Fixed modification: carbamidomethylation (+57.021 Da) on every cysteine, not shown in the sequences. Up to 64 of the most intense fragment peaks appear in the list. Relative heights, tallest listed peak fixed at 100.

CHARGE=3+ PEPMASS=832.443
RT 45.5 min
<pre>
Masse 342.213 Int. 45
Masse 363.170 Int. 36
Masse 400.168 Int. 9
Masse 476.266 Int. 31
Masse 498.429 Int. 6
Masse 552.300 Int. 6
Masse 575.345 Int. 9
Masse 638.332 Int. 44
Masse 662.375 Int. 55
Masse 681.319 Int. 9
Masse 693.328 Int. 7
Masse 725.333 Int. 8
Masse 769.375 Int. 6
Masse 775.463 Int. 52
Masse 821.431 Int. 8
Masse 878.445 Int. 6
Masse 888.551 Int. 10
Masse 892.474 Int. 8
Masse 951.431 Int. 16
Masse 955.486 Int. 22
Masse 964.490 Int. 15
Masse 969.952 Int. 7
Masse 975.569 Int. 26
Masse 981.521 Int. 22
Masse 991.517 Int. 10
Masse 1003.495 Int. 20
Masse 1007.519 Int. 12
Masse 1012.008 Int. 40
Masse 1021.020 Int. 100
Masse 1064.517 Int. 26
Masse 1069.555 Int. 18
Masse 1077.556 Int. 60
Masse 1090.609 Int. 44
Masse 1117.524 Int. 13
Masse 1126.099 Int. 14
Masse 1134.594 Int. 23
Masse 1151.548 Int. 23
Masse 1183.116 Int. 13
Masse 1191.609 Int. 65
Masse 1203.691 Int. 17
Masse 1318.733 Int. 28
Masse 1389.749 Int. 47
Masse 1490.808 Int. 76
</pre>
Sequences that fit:
* IDLLNQNGHTADLDSLLSVLSEK	99%
Chemical formula: C107H179N29O39
Calculated monoisotopic mass: 2494.2915 Da
Explained intensity: 63%
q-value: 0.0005
Observed mass: 2494.307 Da
Order taken from the database: D2-L3, N5-H9, L20-K23
Fragment annotation:
| m/z | ion |
|---|---|
| 476.266 | y4 |
| 552.300 | b5-NH3 |
| 575.345 | y5 |
| 662.375 | y6 |
| 775.463 | y7 |
| 888.551 | y8 |
| 955.486 | y18-NH3^2 |
| 975.569 | y9 |
| 1012.008 | y19-H2O^2 |
| 1021.020 | y19^2 |
| 1077.556 | y20^2 |
| 1090.609 | y10 |
| 1183.116 | y22-NH3^2 |
| 1191.609 | y22^2 |
| 1203.691 | y11 |
| 1318.733 | y12 |
| 1389.749 | y13 |
| 1490.808 | y14 |

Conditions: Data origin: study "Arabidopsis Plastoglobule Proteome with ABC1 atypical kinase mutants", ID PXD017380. Derived from Arabidopsis thaliana. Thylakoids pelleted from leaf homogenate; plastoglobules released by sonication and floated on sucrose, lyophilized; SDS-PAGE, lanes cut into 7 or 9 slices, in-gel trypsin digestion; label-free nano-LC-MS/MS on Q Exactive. Sample details: strain: Col-0; time: 2.5 weeks growth; medium: soil, 16 hour photoperiod. Protease: trypsin. MS/MS acquired on Q Exactive.